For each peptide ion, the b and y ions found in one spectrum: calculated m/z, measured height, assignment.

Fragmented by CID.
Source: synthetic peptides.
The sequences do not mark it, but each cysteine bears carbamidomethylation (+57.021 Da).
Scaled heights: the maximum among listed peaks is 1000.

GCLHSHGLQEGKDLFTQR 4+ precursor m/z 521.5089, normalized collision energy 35
175.119; 10 (y1)
218.059; 100 (b2)
234.605; 10 (b4++)
276.150; 20 (y4++)
303.178; 40 (y2)
331.143; 20 (b3)
332.692; 80 (y5++)
346.650; 90 (b6++)
375.161; 80 (b7++)
390.206; 20 (y6++)
404.225; 220 (y3)
407.879; 40 (y10+++)
431.703; 240 (b8++)
435.544; 10 (b12+++)
445.574; 20 (y11+++)
454.253; 20 (y7++)
464.581; 20 (y12+++)
468.202; 120 (b4)
473.886; 150 (b13+++)
482.764; 180 (y8++)
495.732; 120 (b9++)
510.267; 20 (y13+++)
511.581; 210 (b14+++)
539.278; 150 (y14+++)
547.285; 70 (y9++)
551.294; 350 (y4)
555.234; 40 (b5)
560.254; 200 (b10++)
584.964; 340 (y15+++)
588.764; 80 (b11++)
594.286; 30 (b16+++)
611.315; 170 (y10++)
622.659; 1000 (y16+++)
652.812; 130 (b12++)
664.378; 90 (y5)
667.857; 70 (y11++)
676.002; 20 (y17+++)
692.293; 80 (b6)
696.367; 220 (y12++)
710.325; 80 (b13++)
749.315; 20 (b7)
764.897; 60 (y13++)
766.867; 40 (b14++)
779.405; 80 (y6)
808.413; 100 (y14++)
840.402; 20 (b15++)
862.399; 30 (b8)
964.521; 10 (y8)

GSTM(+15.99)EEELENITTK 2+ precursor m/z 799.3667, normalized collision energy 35
248.160; 120 (y2)
349.208; 890 (y3)
393.144; 40 (b4)
462.292; 260 (y4)
522.186; 90 (b5)
576.335; 940 (y5)
651.229; 150 (b6)
676.816; 290 (y11++)
705.378; 1000 (y6)
727.340; 430 (y12++)
770.856; 20 (y13++)
780.272; 200 (b7)
818.462; 750 (y7)
893.356; 320 (b8)
947.504; 670 (y8)
1022.398; 380 (b9)
1076.547; 620 (y9)
1136.441; 150 (b10)
1205.590; 410 (y10)
1249.525; 700 (b11)
1350.573; 160 (b12)
1352.625; 60 (y11)
1451.621; 70 (b13)

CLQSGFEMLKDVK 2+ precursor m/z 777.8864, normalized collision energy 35
246.181; 356 (y2)
274.122; 85 (b2)
361.208; 220 (y3)
402.181; 203 (b3)
489.213; 203 (b4)
505.273; 34 (y8++)
533.784; 17 (y9++)
546.234; 34 (b5)
577.300; 51 (y10++)
597.786; 34 (b10++)
602.387; 169 (y5)
641.329; 153 (y11++)
655.299; 220 (b11++)
693.302; 119 (b6)
697.871; 85 (y12++)
704.834; 85 (b12++)
733.428; 237 (y6)
822.345; 119 (b7)
862.470; 237 (y7)
953.386; 119 (b8)
1009.539; 153 (y8)
1066.470; 576 (b9)
1153.592; 729 (y10)
1194.565; 271 (b10)
1281.651; 220 (y11)
1309.592; 1000 (b11)
1408.660; 271 (b12)

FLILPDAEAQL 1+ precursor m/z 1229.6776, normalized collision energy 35
374.244; 30 (b3)
487.328; 30 (b4)
531.277; 10 (y5)
584.381; 20 (b5)
699.408; 40 (b6)
743.357; 1000 (y7)
770.445; 110 (b7)
856.441; 600 (y8)
899.487; 290 (b8)
969.525; 130 (y9)
970.524; 420 (b9)
1098.583; 860 (b10)

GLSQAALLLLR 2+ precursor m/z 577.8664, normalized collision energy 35
171.113; 27 (b2)
175.119; 133 (y1)
258.145; 53 (b3)
288.203; 787 (y2)
386.203; 67 (b4)
401.287; 1000 (y3)
449.298; 80 (y8++)
457.241; 360 (b5)
492.814; 813 (y9++)
514.371; 773 (y4)
528.278; 280 (b6)
549.356; 27 (y10++)
627.455; 560 (y5)
641.362; 453 (b7)
698.492; 800 (y6)
754.446; 667 (b8)
769.529; 547 (y7)
867.530; 667 (b9)
897.588; 107 (y8)
980.614; 413 (b10)
984.620; 187 (y9)

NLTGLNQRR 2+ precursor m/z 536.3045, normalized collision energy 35
175.119; 526 (y1)
228.134; 579 (b2)
329.182; 158 (b3)
343.706; 53 (y5++)
372.217; 316 (y6++)
386.203; 105 (b4)
422.741; 790 (y7++)
459.279; 105 (y3)
479.283; 526 (y8++)
499.287; 158 (b5)
573.322; 158 (y4)
743.427; 211 (y6)
844.475; 263 (y7)
897.490; 1000 (b8)

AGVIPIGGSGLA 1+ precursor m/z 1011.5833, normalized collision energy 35
438.271; 30 (b5)
461.235; 30 (y6)
551.355; 60 (b6)
608.377; 40 (b7)
665.398; 30 (b8)
671.372; 1000 (y8)
752.430; 80 (b9)
784.456; 120 (y9)
809.452; 130 (b10)
883.525; 10 (y10)
922.536; 490 (b11)